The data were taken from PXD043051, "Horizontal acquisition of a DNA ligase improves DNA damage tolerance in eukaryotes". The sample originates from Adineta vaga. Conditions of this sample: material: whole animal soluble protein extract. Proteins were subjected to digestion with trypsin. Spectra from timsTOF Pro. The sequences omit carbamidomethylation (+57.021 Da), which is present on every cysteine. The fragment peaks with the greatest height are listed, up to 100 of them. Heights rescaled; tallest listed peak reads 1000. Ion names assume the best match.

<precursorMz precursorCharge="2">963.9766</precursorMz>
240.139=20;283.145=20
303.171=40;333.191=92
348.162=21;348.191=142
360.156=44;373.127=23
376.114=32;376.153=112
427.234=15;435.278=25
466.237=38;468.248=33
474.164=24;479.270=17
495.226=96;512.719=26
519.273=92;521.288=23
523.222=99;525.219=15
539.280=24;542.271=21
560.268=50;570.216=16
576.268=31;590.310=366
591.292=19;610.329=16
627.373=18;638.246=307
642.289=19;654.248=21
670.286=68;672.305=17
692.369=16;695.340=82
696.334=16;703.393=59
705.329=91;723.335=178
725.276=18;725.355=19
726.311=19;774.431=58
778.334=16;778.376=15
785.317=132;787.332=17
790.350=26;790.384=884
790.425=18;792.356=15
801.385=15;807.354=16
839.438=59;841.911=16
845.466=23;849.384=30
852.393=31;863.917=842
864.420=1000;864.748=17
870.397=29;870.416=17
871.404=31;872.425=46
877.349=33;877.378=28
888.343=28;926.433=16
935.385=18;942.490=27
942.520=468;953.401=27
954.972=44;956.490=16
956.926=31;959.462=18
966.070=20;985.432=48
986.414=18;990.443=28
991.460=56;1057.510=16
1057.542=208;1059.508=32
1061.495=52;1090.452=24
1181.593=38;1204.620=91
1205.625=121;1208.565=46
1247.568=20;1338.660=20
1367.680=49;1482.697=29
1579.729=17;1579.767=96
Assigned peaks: y2 = 333.191 | b3 = 348.191 | int. FPD = 360.156 | int. PDY = 376.153 | b4-H2O = 427.234 | y3 = 519.273 | int. FPDY = 523.222 | b5 = 560.268 | y4 = 590.310 | int. PDYFD = 638.246 | a6 = 695.340 | y5 = 703.393 | b6-H2O = 705.329 | b6 = 723.335 | y6 = 774.431 | y13++ = 790.384 | y7 = 845.466 | b7-H2O = 852.393 | y14++ = 863.917 | y14++ 13C = 864.420 | b7 = 870.397 | b7 13C = 871.404 | y8 = 942.520 | p-H2O++ = 954.972 | b8 = 985.432 | y9 = 1057.542 | y10 = 1204.620 | y10 13C = 1205.625 | y11 = 1367.680 | y12 = 1482.697 | y13 = 1579.767
Best match: TVFPDYFDPAAIAWWK
Estimated confidence: 99%
Modified residues: none | Elemental formula: C97H127N19O23 | Error: +1.8 ppm | Matched intensity: 75% | Cleavages seen: 13 of 15 | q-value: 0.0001 | Observed mass: 1925.939 Da | Order taken from the database: T1-V2, W15-K16